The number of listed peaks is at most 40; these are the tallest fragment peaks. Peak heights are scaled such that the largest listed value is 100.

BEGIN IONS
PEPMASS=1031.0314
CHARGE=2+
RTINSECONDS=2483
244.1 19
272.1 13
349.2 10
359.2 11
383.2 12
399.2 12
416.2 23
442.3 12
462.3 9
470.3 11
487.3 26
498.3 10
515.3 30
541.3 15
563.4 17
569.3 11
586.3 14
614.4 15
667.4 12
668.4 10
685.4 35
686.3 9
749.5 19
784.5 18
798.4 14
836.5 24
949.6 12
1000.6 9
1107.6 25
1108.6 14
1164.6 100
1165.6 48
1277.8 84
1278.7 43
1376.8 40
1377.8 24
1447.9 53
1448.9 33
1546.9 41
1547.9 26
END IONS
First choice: DQDGVVAVIGGTLSGETLAMK
Conf.: 99%
Theoretical neutral mass: 2060.0460 Da
Error: +1.1 ppm
Explained intensity: 89%
Bonds covered: 15 of 20
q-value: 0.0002
Order not shown by the fragments: D1-Q2, G11-T12, G15-E16, A19-K21
Annotation: 349.2 -> y3; 462.3 -> y4; 563.4 -> y5; 749.5 -> y7; 836.5 -> y8; 949.6 -> y9; 1107.6 -> y11; 1164.6 -> y12; 1277.8 -> y13; 1376.8 -> y14; 1447.9 -> y15; 1546.9 -> y16; 244.1 -> b2; 359.2 -> b3; 416.2 -> b4; 515.3 -> b5; 614.4 -> b6; 685.4 -> b7; 784.5 -> b8; 399.2 -> b4-17; 498.3 -> b5-17; 667.4 -> b7-18; 487.3 -> a5; 586.3 -> a6; 686.3 -> b7+i; 1108.6 -> y11+i; 1165.6 -> y12+i; 1278.7 -> y13+i; 1377.8 -> y14+i; 1448.9 -> y15+i; 1547.9 -> y16+i

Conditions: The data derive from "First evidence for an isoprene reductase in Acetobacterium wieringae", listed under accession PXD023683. Recorded for this sample: organism: enrichment culture (Acetobacterium wieringae and Comamonas sp.); material: cells; medium: H2/bicarbonate minimal medium; treatment: no isoprene; time: 10 days. Digested with trypsin. The instrument in this experiment was Orbitrap Fusion Lumos; ions were fragmented by HCD. The fragment scans are low resolution (about ±0.5 m/z).